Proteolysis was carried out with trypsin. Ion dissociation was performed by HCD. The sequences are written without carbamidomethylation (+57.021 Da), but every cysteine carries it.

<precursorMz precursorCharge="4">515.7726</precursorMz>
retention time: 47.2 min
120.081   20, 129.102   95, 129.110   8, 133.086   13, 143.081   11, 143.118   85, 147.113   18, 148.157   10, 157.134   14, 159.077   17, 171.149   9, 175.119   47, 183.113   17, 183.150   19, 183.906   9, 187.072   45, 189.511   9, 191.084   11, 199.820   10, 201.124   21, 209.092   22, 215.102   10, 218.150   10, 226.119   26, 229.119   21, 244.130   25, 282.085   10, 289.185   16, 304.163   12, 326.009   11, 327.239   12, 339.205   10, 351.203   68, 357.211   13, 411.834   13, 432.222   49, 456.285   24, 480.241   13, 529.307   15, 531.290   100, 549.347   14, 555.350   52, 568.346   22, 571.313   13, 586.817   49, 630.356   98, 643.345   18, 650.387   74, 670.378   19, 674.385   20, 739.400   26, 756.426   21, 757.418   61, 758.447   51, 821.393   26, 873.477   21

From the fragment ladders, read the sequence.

The precursor's neutral mass is 2059.061 Da, given m/z 515.7726 and charge 4+.

Take water plus a proton (19.018) as the start and read the y series from the C-terminus:
y1 175.119: +156.101 = R
y2 304.163: +129.044 = E
y3 432.222: +128.059 = Q
y4 531.290: +99.068 = V
y5 630.356: +99.066 = V
y6 758.447: +128.091 = K
y7 873.477: +115.030 = D
Delta (MH+ - last y): 1186.59 = a gap (residues unknown)

The b series is read from the N-terminus and starts from a proton (1.007):
b2 229.119: +228.112 = a gap that may be D + L/I, or E + V, or M + P (this step gives no order)
b3 357.211: +128.092 = K
b4 456.285: +99.074 = V
b5 555.350: +99.065 = V
b6 670.378: +115.028 = D
b7 757.418: +87.040 = S

Across the two ladders, b 757.418 to the complement of y 873.477: 430.18 = a gap (residues unknown)

Result: <gap 228.112>KVVDS<gap 430.18>DKVVQER, incomplete where a mass is shown.

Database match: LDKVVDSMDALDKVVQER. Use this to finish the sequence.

- LD: calculated 228.111, observed 228.112
- MDAL: calculated 430.189, observed 430.18
Calculated mass 2059.062 Da; observed 2059.061 Da.

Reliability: 0.99
Fragment annotation:
| m/z | ion |
|---|---|
| 159.077 | int(DA-CO) |
| 175.119 | y1 |
| 187.072 | int(DA) |
| 201.124 | a2 |
| 215.102 | int(VD) |
| 229.119 | b2 |
| 244.130 | int(DK) |
| 304.163 | y2 |
| 327.239 | int(KVV) |
| 339.205 | b3-H2O |
| 357.211 | b3 |
| 432.222 | y3 |
| 456.285 | b4 |
| 529.307 | y9++ |
| 531.290 | y4 |
| 555.350 | b5 |
| 586.817 | y10++ |
| 630.356 | y5 |
| 643.345 | y11-H2O++ |
| 670.378 | b6 |
| 739.400 | b7-H2O |
| 757.418 | b7 |
| 758.447 | y6 |
| 873.477 | y7 |